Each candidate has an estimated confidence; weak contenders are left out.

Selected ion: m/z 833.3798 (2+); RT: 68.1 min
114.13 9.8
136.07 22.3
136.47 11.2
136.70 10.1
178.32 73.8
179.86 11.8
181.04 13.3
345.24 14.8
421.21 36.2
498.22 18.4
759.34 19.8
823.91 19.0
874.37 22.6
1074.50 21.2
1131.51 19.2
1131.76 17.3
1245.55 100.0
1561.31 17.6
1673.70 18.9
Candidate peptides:
1. RFEYYDSLGNPSAF | probable, 90%
Mods: none
Elemental formula: C77H104N18O24
Theoretical neutral mass: 1664.7471 Da
Share of listed intensity explained: 51%
Bonds covered: 5 of 13
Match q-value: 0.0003
Cleavage: one end was not made by the enzyme
Identified fragments:
mz,ion
136.07,Imm-Y
421.21,y(4)
759.34,b(5)
874.37,b(6)
1074.50,b(8)
1131.51,b(9)
1245.55,b(10)

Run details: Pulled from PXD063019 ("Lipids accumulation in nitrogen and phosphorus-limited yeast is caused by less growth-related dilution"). Species in the dataset: Yarrowia lipolytica and Rhodotorula toruloides. Sample conditions: strain: IFO0880; material: cells; method: label-free data-dependent acquisition, Orbitrap Fusion Lumos. The proteins had been digested by trypsin. Fragmentation type: HCD.